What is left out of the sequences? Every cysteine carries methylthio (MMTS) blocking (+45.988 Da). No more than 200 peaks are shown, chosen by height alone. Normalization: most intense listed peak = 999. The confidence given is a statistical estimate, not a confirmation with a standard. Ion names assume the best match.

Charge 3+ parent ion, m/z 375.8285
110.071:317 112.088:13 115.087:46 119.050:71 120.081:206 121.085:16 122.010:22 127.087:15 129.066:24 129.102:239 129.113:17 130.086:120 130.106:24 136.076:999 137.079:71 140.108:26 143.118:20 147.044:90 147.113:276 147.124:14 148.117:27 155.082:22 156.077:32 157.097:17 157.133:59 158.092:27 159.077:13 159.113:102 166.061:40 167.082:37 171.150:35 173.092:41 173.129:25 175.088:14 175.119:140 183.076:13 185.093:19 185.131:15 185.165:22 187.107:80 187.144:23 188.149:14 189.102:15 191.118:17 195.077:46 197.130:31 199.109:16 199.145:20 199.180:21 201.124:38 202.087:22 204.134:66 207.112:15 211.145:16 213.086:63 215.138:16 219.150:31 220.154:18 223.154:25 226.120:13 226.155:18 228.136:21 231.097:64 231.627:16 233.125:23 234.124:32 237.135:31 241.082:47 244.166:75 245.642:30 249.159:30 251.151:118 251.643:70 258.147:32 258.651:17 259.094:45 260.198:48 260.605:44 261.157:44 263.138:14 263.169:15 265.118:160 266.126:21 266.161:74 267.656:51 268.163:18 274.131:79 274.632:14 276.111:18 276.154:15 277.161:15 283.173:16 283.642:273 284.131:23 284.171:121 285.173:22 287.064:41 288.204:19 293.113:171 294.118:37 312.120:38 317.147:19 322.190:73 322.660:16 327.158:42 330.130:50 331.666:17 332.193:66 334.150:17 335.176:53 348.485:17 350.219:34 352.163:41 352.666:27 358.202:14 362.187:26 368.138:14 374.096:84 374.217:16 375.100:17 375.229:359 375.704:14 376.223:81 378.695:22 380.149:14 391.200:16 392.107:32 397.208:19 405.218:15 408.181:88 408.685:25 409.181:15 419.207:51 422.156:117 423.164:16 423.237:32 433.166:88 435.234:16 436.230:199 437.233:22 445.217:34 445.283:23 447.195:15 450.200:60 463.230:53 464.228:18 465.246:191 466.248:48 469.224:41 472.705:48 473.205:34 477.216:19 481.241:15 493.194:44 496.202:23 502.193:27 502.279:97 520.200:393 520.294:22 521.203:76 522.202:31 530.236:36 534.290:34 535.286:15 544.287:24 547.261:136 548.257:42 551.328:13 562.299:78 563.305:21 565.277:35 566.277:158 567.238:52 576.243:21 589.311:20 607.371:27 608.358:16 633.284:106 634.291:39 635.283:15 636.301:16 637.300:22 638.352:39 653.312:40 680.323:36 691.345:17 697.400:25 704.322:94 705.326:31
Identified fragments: 147.113 y1 +K | 284.171 y2 +H | 433.166 y3 +C | 520.200 y4 +S | 260.605 y4^2 | 633.284 y5 +I | 317.147 y5^2 | 704.322 y6 +A | 293.113 b2 +YE | 422.156 b3 +E | 493.194 b4 +A | 129.102 y1-H2O | 130.086 y1-NH3 | 266.161 y2-H2O | 502.193 y4-H2O | 408.181 y7-H2O^2 | 472.705 y8-H2O^2 | 265.118 a2 | 312.120 internal EEA-H2O | 330.130 internal EEA | 374.096 internal SCH | 110.071 Imm-H | 136.076 Imm-Y | 130.106 y1-H2O M+1 | 137.079 Imm-Y M+1 | 148.117 y1 M+1 | 285.173 y2 M+1 | 294.118 b2 M+1 | 375.100 internal SCH M+1 | 408.685 y7-H2O^2 M+1 | 473.205 y8-H2O^2 M+1 | 521.203 y4 M+1 | 522.202 y4 M+2 | 634.291 y5 M+1 | 705.326 y6 M+1
Call: YEEAISCHK
Match confidence: 0.99
Precursor error: +0.5 ppm
Intensity explained: 40%
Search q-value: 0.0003
Order taken from the database: Y1-E2

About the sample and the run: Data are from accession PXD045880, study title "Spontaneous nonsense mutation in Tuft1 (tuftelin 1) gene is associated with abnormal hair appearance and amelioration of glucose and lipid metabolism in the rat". The origin of the sample is Rattus norvegicus. Experimental condition: strain: BXH6 recombinant inbred; material: liver; genotype: Tuft1 nonsense mutant. Enzymatic digestion was performed using trypsin. Mass spectrometer: Orbitrap Exploris 480. Fragmentation method: HCD.